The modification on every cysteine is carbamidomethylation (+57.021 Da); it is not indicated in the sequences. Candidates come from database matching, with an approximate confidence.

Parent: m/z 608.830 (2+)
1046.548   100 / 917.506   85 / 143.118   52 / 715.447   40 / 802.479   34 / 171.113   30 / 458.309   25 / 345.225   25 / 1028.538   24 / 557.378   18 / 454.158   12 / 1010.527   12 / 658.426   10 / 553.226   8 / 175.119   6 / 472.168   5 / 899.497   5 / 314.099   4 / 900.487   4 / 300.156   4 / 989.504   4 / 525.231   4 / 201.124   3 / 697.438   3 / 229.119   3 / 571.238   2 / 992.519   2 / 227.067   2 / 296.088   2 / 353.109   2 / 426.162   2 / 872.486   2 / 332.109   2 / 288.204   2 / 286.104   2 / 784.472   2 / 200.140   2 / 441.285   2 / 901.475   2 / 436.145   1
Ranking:
1. AVEN(deam)SGTVIGLR | 99%
PTMs: deamidation on N4; Molecular formula: C51H89N15O19; Calculated monoisotopic mass: 1215.6459 Da; Intensity explained: 88%; Bond coverage: 10 of 11; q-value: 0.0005; Measured neutral mass: 1215.645 Da; Order not fixed by the main ion series: A1-V2
Peaks accounted for:
1046.548   100 "y10" / 917.506   85 "y9" / 143.118   52 "a2" / 715.447   40 "y7" / 802.479   34 "y8" / 171.113   30 "b2" / 458.309   25 "y4" / 345.225   25 "y3" / 1028.538   24 "y10-H2O" / 557.378   18 "y5" / 454.158   12 "none" / 1010.527   12 "none" / 658.426   10 "y6" / 553.226   8 "none" / 175.119   6 "y1" / 472.168   5 "none" / 899.497   5 "y9-H2O" / 314.099   4 "int. EN(deam)S-H2O" / 900.487   4 "y9-NH3" / 300.156   4 "b3" / 989.504   4 "none" / 525.231   4 "none" / 201.124   3 "int. TV" / 697.438   3 "y7-H2O" / 229.119   3 "int. VE" / 571.238   2 "none" / 992.519   2 "none" / 227.067   2 "none" / 296.088   2 "none" / 353.109   2 "none" / 426.162   2 "none" / 872.486   2 "none" / 332.109   2 "int. EN(deam)S" / 288.204   2 "y2" / 286.104   2 "none" / 784.472   2 "y8-H2O" / 200.140   2 "none" / 441.285   2 "y4-NH3" / 901.475   2 "none" / 436.145   1 "none"

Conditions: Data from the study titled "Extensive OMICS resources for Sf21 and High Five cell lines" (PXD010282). The study's record names Spodoptera frugiperda and Trichoplusia ni. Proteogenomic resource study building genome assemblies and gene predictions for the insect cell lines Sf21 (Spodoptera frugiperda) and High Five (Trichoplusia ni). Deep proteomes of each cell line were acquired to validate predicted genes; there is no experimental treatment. Conditions of this sample: strain: High Five; material: cells; extract: tryptic peptides, high pH reversed-phase prefractionated; method: MaxQuant Andromeda peak list, HCD FTMS. Proteins were digested with trypsin. Charge deconvolution was applied to those fragments whose charge was readable.